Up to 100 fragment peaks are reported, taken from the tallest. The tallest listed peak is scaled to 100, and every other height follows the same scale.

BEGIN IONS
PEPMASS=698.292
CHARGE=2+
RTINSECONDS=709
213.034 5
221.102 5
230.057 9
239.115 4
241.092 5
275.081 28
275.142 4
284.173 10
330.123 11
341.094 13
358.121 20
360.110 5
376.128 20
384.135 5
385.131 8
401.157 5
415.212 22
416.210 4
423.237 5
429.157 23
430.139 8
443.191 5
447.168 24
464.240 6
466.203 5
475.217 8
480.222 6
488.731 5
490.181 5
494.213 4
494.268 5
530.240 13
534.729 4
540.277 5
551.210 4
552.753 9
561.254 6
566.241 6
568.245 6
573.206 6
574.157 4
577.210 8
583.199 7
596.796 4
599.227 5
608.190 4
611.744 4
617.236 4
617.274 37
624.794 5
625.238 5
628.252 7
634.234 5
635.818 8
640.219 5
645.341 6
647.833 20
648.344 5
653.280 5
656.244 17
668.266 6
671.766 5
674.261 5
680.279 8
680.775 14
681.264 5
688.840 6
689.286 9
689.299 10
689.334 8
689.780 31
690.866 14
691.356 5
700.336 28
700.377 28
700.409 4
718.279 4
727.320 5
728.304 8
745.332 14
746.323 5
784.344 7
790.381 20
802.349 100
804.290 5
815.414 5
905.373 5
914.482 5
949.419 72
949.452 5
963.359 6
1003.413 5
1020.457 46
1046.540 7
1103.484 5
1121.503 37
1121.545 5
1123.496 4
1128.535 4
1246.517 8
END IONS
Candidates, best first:
  C(cam)NTAFGQSDMHK, probability 99%
Modified residues: carbamidomethylation on C1 | Calculated mass: 1394.5707 Da | Bond coverage: 10 of 11 | Measured neutral mass: 1394.569 Da
Fragment ions:
m/z 275.081: b_2
m/z 284.173: y_2
m/z 358.121: b_3-18
m/z 376.128: b_3
m/z 384.135: int(DMH)
m/z 415.212: y_3
m/z 429.157: b_4-18
m/z 430.139: b_4-17
m/z 447.168: b_4
m/z 466.203: y_8-18^2
m/z 475.217: y_8^2
m/z 530.240: y_4
m/z 561.254: y_10^2
m/z 577.210: b_5-17
m/z 617.274: y_5
m/z 625.238: b_11^2
m/z 634.234: b_6-17
m/z 689.286: precursor-18^2
m/z 689.780: precursor-17^2
m/z 727.320: y_6-18
m/z 728.304: y_6-17
m/z 745.332: y_6
m/z 784.344: y_7-18
m/z 802.349: y_7
m/z 949.419: y_8
m/z 963.359: b_9-18
m/z 1020.457: y_9
m/z 1103.484: y_10-18
m/z 1121.503: y_10

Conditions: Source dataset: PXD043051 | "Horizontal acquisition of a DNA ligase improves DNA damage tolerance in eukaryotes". Taxon: Adineta vaga. Experimental condition: material: whole animal soluble protein extract. Proteolysis: trypsin. MS instrument: timsTOF Pro.